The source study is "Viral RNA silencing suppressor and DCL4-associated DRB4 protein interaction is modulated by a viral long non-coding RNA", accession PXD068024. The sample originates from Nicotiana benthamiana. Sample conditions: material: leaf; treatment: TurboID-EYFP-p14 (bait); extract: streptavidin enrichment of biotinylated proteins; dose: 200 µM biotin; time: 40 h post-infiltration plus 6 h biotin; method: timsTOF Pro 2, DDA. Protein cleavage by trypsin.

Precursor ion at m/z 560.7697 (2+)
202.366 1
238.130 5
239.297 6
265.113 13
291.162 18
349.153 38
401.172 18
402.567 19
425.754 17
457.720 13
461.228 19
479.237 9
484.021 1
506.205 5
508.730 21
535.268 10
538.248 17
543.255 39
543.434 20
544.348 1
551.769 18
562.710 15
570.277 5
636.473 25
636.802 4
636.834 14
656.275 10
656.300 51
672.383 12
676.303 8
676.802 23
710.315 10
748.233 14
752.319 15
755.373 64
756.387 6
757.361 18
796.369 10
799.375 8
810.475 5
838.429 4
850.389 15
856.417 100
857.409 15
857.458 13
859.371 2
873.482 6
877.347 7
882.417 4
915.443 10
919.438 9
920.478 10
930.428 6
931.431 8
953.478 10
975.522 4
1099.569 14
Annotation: {"291.16": "y3", "656.30": "y6", "755.37": "y7", "856.42": "y8", "479.24": "y9^2+", "265.11": "b2", "838.43": "y8-H2O", "551.77": "prec-H2O^2+"}
Matches:
  YTTVSMFGSK, probability 0.99
Mods: none | Formula: C50H77N11O16S | Calculated mass: 1119.5270 Da | Explained intensity: 32% | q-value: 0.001 | Precursor neutral mass: 1119.525 Da